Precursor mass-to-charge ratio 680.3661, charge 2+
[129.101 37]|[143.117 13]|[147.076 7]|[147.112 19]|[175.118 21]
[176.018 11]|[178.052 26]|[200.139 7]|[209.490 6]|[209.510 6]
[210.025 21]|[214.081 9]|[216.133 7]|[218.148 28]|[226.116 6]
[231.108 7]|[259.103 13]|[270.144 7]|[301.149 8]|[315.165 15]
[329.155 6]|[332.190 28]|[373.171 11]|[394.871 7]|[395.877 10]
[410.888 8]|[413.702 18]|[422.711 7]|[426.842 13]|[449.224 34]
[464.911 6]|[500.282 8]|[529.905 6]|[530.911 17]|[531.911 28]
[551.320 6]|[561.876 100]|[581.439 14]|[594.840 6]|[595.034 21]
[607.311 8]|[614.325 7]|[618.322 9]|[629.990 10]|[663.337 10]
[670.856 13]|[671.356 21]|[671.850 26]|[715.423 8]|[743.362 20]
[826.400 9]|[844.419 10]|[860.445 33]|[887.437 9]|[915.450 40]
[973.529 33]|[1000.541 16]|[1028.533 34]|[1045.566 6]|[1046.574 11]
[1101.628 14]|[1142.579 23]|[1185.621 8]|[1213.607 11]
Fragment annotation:
- b8, 915.450
- y1-H2O, 129.101
- b9, 1028.533
- b8-H2O 2+, 449.224
- y3, 332.190
- y2, 218.148
- precursor-NH3 2+, 671.850
- b10, 1142.579
- precursor-H2O 2+, 671.356
- b6, 743.362
- y1, 147.112
- b7-H2O 2+, 413.702
- a9, 1000.541
- y3-NH3, 315.165
- b11, 1213.607
- b7, 844.419
- b7-H2O, 826.400
- b11 2+, 607.311
- y11-H2O, 1185.621
- b5, 614.325
- y2-H2O, 200.139
- b7 2+, 422.711
- b2, 329.155
Match: RD[Carbamidomethyl]TALETALNAK, low, 60%; alternatively [Carbamidomethyl]-RDTALETALNAK, very low, 10%
The peaks do not settle the modification site.

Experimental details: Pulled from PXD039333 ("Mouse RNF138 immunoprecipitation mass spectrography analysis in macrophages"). organism=Mus musculus. The sample: strain: RAW264.7; material: macrophage cells; extract: co-immunoprecipitate, in-gel tryptic digest. Digestion of the proteins employed trypsin. Setup: Q Exactive HF, HCD.